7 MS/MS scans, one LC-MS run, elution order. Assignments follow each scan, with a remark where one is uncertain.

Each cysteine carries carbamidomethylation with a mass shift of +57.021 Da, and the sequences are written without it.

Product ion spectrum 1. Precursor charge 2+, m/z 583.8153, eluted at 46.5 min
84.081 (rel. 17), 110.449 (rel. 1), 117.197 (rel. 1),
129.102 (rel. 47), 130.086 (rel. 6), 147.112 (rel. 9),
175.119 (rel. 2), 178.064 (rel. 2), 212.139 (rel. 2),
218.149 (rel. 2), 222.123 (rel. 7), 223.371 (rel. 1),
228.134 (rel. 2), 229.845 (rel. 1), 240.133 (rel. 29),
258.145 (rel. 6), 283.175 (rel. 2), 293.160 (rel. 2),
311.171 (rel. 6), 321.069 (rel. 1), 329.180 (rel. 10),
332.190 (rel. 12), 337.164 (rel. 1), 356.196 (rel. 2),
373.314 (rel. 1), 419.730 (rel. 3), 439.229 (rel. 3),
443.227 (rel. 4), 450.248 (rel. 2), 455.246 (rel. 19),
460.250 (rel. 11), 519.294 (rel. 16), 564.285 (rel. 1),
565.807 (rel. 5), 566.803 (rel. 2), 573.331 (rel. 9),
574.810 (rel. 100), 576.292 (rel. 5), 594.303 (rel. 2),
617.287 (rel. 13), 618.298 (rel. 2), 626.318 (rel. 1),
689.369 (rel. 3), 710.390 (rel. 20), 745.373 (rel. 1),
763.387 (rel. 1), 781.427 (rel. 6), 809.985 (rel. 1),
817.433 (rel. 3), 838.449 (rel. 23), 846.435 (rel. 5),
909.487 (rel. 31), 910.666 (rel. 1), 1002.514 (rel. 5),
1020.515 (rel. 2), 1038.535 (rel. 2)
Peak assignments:
147.112  y1
218.149  y2
332.190  y4
460.250  y5
573.331  y6
710.390  y7
781.427  y8
838.449  y9
419.730  y9++
909.487  y10
455.246  y10++
519.294  y11++
258.145  b2
329.180  b3
594.303  b6
1020.515  b11
129.102  y1-H2O
130.086  y1-NH3
443.227  y5-NH3
240.133  b2-H2O
311.171  b3-H2O
439.229  b5-H2O
576.292  b6-H2O
689.369  b7-H2O
817.433  b8-H2O
1002.514  b11-H2O
574.810  parent-H2O++
84.081  imm(K-NH3)
First choice: EKAGAHLQGGAK, secure, 99%
Precursor error: -3.7 ppm | Intensity explained: 86% | Taxon: Homo sapiens

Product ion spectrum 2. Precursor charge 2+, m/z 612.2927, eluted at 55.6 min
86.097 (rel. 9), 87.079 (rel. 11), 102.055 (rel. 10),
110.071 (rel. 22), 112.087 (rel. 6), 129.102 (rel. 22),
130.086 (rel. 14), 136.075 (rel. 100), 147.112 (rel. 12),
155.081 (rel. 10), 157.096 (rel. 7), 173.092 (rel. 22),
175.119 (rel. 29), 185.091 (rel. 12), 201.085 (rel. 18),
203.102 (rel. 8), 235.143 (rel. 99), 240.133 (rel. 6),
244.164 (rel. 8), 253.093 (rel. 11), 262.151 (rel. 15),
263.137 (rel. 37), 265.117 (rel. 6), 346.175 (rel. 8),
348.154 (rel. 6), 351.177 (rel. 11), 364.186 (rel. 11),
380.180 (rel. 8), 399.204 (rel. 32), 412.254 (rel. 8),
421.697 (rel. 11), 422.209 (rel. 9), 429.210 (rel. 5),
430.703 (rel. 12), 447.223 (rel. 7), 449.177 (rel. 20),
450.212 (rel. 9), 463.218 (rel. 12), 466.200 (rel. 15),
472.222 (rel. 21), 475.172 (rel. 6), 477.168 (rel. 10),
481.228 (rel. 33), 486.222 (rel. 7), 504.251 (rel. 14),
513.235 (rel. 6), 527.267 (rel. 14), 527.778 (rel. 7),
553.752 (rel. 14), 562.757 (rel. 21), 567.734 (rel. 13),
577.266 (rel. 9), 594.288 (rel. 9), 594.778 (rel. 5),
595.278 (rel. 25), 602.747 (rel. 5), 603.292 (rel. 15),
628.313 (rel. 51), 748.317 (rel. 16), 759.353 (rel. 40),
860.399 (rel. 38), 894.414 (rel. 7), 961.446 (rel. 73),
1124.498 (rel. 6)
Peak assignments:
175.119  y1
262.151  y2
399.204  y3
527.267  y4
628.313  y5
759.353  y6
380.180  y6++
860.399  y7
430.703  y7++
961.446  y8
481.228  y8++
1124.498  y9
562.757  y9++
263.137  b2
364.186  b3
421.697  y7-H2O++
472.222  y8-H2O++
553.752  y9-H2O++
346.175  b3-H2O
447.223  b4-H2O
235.143  a2
603.292  parent-H2O++
185.091  internal-TT-H2O
203.102  internal-TT
265.117  internal-YT
110.071  imm(H)
112.087  imm(R-NH3)
136.075  imm(Y)
First choice: VYTTMTQHSR, secure, 99%
Precursor error: -4.6 ppm | Intensity explained: 66% | Taxon: Homo sapiens

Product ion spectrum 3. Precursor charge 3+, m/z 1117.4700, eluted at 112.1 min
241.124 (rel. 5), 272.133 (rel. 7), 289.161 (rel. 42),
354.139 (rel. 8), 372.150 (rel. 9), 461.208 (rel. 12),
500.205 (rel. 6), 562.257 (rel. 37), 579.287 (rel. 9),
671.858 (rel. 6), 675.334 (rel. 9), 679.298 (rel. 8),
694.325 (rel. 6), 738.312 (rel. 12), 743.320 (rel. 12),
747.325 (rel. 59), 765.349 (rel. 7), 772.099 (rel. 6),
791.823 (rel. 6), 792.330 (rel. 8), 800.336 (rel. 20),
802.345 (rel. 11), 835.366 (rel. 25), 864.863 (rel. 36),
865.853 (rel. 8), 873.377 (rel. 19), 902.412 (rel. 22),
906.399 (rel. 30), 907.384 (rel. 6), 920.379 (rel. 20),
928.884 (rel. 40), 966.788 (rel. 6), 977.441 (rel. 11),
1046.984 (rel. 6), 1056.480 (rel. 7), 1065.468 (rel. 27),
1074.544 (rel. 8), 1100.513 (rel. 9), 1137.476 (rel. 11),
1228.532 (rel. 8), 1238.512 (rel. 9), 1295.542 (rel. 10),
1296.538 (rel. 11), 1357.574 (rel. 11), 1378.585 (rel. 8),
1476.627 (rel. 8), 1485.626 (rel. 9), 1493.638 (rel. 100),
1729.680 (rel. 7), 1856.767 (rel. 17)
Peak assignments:
289.161  y2
461.208  y4
562.257  y5
675.334  y6
835.366  y7
906.399  y8
977.441  y9
1137.476  y10
1238.512  y11
1295.542  y12
1493.638  y14
747.325  y14++
579.287  b6
694.325  b7
765.349  b8
902.412  b9
1065.468  b10
1228.532  b11
1357.574  b12
679.298  b12++
1485.626  b13
743.320  b13++
800.336  b14++
864.863  b15++
1856.767  b16
928.884  b16++
272.133  y2-NH3
1378.585  y13-H2O
1476.627  y14-NH3
738.312  y14-H2O++
802.345  y15-H2O++
791.823  b14-NH3++
920.379  b16-NH3++
354.139  internal-EQN-H2O
372.150  internal-EQN
500.205  internal-QNEQ
792.330  b14-NH3++ 13C
1296.538  y12 13C
First choice: AAEAHVDAHYYEQNEQPTGTCAACITGDNR at M+1, favoured, 80%; alternatively AAEAHVDAHYYEQNEQ[Deamidated]PTGTCAACITGDNR, outside chance, 10%
Taxon: Homo sapiens

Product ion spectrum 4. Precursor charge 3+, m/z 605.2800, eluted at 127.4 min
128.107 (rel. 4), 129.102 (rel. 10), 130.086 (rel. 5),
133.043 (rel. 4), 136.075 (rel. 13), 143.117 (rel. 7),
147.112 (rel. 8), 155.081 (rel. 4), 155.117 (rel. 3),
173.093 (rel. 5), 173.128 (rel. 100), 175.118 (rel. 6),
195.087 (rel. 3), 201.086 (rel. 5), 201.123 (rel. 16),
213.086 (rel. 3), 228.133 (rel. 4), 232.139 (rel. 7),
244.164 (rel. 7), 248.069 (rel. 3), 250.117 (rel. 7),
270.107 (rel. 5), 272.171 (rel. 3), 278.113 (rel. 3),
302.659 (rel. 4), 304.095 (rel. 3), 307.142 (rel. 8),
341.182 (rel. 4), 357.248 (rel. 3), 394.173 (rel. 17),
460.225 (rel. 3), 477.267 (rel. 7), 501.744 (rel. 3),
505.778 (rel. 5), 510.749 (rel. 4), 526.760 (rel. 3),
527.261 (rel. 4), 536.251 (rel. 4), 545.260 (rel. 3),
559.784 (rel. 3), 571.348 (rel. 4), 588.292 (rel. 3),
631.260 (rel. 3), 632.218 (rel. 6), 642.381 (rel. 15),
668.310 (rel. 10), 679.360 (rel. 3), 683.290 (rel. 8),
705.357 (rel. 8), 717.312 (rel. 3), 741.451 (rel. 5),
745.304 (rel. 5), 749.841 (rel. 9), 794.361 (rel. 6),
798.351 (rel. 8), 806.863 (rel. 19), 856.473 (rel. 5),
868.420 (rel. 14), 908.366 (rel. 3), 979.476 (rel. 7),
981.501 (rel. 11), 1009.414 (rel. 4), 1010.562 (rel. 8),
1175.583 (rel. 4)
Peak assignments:
147.112  y1
307.142  y2
394.173  y3
302.659  y5++
705.357  y6
868.420  y7
981.501  y8
559.784  y9++
1175.583  y10
588.292  y10++
668.310  y11++
749.841  y12++
806.863  y13++
201.123  b2
129.102  y1-H2O
130.086  y1-NH3
798.351  y13-NH3++
173.128  a2
195.087  internal-GH
228.133  internal-LN
248.069  internal-SC
250.117  internal-NY-CO
278.113  internal-NY
133.043  imm(C(cam))
136.075  imm(Y)
First choice: SLNYCGHIYTPISCK at M+1, probable, 85%; alternatively SLN[Deamidated]YCGHIYTPISCK, outside chance, 5%
Intensity explained: 61% | Taxon: Homo sapiens

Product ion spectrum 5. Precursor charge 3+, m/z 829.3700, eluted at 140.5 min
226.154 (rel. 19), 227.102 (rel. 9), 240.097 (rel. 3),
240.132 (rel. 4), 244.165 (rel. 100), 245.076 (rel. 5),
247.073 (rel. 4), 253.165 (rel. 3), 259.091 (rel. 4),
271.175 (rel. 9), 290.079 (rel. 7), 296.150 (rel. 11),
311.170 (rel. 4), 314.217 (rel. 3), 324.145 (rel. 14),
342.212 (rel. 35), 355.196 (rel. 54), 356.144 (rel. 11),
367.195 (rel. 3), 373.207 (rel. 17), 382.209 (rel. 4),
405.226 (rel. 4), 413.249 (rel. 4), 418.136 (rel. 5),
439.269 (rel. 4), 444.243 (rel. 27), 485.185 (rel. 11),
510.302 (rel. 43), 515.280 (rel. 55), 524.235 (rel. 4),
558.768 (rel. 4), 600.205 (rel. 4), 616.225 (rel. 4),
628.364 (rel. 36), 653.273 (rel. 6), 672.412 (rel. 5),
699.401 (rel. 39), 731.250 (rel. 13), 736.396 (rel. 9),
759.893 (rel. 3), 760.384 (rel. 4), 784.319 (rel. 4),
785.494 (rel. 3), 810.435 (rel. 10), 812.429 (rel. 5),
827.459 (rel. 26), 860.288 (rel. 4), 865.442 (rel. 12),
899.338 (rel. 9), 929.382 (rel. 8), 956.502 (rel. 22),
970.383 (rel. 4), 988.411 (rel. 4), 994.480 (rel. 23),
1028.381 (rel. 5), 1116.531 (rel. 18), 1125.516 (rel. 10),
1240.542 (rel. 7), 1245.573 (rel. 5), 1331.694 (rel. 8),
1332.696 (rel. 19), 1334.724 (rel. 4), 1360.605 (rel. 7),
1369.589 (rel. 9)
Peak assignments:
244.165  y2
373.207  y3
444.243  y4
515.280  y5
628.364  y6
699.401  y7
827.459  y8
956.502  y9
1116.531  y10
558.768  y10++
1245.573  y11
1360.605  y12
988.411  y17++
271.175  b3
342.212  b4
439.269  b5
510.302  b6
736.396  b8
865.442  b9
994.480  b10
1125.516  b11
1240.542  b12
1369.589  b13
929.382  b17++
226.154  y2-H2O
355.196  y3-H2O
810.435  y8-NH3
405.226  y8-H2O++
253.165  b3-H2O
314.217  a4
227.102  internal-PE
240.132  internal-AAP
245.076  internal-DE
247.073  internal-MD
259.091  internal-EE
290.079  internal-EC
311.170  internal-AAAP
356.144  internal-PEE
418.136  internal-CEQ
485.185  internal-PEEE
524.235  internal-PAPEE
616.225  internal-PEEEM
653.273  internal-PAPEEE
731.250  internal-PEEEMD
First choice: KAAAPAPEEEMDECEQALAAEPK at M+1, probable, 90%
Intensity explained: 86% | Taxon: Homo sapiens

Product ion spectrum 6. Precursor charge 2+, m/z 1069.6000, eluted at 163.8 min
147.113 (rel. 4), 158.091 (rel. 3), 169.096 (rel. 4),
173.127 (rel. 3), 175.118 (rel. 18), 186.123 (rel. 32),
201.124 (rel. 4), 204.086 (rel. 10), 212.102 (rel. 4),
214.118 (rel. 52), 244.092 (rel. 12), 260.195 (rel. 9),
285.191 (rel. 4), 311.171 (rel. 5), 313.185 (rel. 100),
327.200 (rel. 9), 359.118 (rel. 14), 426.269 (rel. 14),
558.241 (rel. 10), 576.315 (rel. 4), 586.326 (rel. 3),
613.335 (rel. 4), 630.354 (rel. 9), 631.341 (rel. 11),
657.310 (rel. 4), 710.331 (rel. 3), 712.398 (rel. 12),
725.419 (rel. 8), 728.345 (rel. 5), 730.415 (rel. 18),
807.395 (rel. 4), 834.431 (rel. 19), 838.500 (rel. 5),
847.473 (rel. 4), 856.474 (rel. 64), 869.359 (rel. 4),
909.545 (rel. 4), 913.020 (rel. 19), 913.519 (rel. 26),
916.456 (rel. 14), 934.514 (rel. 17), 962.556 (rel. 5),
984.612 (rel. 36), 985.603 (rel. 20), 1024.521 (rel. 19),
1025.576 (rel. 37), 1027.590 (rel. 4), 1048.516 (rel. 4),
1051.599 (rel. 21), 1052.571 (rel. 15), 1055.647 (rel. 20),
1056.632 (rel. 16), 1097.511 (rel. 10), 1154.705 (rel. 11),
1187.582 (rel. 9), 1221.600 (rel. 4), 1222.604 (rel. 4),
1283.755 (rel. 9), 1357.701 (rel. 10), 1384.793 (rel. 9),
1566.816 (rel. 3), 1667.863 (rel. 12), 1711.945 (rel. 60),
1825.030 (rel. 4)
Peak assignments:
147.113  y1
260.195  y2
984.612  y9
1055.647  y10
1154.705  y11
1283.755  y12
1384.793  y13
1711.945  y16
856.474  y16++
1825.030  y17
913.020  y17++
962.556  y18++
214.118  b2
313.185  b3
426.269  b4
847.473  y16-H2O++
186.123  a2
285.191  a3
169.096  internal-AP
173.127  internal-VT-CO
201.124  internal-VT
558.241  internal-PTETE
657.310  internal-PTETEV
913.519  y17++ 13C
First choice: NVVLPTETEVAPAKDVTLLK at M+1, probable, 90%
Intensity explained: 56% | Taxon: Homo sapiens

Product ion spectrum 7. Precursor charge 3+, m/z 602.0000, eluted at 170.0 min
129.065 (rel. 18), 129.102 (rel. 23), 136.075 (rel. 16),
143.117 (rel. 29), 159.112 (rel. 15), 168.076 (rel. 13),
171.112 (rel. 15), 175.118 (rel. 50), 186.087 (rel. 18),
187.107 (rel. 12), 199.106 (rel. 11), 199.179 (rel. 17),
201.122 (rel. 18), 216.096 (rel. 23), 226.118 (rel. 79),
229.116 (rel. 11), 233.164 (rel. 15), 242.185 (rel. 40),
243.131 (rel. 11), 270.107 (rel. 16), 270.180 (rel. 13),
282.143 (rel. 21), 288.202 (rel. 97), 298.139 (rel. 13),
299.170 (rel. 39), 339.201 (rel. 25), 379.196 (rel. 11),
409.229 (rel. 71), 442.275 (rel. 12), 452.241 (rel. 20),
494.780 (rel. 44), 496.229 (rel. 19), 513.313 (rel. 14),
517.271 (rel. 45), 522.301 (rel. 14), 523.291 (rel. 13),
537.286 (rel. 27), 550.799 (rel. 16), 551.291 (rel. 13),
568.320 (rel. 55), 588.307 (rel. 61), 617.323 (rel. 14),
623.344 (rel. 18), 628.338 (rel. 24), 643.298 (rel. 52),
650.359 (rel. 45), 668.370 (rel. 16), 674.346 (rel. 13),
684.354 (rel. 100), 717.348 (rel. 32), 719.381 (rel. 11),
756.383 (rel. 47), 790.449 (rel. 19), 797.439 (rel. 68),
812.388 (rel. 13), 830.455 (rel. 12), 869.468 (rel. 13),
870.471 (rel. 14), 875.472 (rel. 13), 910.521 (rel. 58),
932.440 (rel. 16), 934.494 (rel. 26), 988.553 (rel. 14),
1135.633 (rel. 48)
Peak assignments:
175.118  y1
409.229  y3
537.286  y4
684.354  y5
797.439  y6
910.521  y7
1135.633  y9
568.320  y9++
186.087  b2
299.170  b3
668.370  b7
168.076  b2-H2O
282.143  b3-NH3
522.301  b6-H2O
523.291  b6-NH3
650.359  b7-H2O
875.472  b9-H2O
988.553  b10-H2O
339.201  internal-PQL
First choice: QGILGAQPQLIFQPHR at M+1, probable, 85%; alternatively something else, outside chance, 15%
Intensity explained: 40% | Taxon: Homo sapiens

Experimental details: Sampled organism(s): Homo sapiens. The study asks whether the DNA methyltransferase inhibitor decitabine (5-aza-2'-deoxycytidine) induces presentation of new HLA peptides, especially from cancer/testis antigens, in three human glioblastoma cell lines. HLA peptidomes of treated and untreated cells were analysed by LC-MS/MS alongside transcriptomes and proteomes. The peptide ions were fragmented by HCD.